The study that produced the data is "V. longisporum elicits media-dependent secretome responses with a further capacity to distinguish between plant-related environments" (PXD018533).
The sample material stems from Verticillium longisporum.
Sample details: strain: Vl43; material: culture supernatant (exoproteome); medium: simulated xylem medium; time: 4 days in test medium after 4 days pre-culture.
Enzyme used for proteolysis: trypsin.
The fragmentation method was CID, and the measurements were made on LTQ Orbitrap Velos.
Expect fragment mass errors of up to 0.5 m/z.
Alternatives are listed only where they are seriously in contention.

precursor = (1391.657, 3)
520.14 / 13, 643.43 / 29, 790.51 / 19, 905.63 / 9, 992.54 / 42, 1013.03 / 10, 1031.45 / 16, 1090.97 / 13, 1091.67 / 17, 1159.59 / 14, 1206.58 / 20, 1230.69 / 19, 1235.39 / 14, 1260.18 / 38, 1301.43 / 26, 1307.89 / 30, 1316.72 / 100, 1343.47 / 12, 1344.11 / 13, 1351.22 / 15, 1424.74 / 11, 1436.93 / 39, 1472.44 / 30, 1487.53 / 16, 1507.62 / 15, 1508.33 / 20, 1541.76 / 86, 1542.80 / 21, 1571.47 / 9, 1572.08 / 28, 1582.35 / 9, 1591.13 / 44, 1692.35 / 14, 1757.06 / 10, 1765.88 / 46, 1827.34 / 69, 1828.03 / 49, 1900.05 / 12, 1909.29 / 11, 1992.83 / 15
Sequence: INEYPGPLFGAAAGEGC(+57.02)C(+57.02)GAGVEQLISFTDVSDFPTANLK
Probability: 90%
Chemical formula: C184H278N46O61S2
Share of listed intensity explained: 90%
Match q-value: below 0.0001
Stretches of unproven order: I1-E3, P5-F9, G10-A11, G14-E15, G16-C17, C18-A20, G21-V22, E23-L25, S27-T29, P35-K40
Peak annotations: 643.43 y6, 790.51 y7 +F, 905.63 y8 +D, 992.54 y9 +S, 1091.67 y10 +V, 1206.58 y11 +D, 1541.76 y14 +SFT, 1013.03 y18^2, 1090.97 y20^2 +GV, 1235.39 y23^2 +C(+57.02)GA, 1344.11 y25^2 +GC(+57.02), 1436.93 y27^2 +GE, 1472.44 y28^2 +A, 1507.62 y29^2 +A, 1572.08 y31^2 +GA, 1827.34 y36^2, 1909.29 y37^2 +Y, 520.14 b4, 1031.45 b9, 1159.59 b11 +GA, 1230.69 b12 +A, 1301.43 b13 +A, 1487.53 b15 +GE, 1992.83 b20, 1260.18 b25^2, 1316.72 b26^2 +I, 1591.13 b31^2, 1692.35 b33^2 +SD, 1765.88 b34^2 +F, 1351.22 b27-H2O^2, 1424.74 b28-H2O^2, 1582.35 b31-H2O^2, 1757.06 b34-H2O^2, 1307.89 b26-H2O^2 or y12, 1542.80 y14 isotope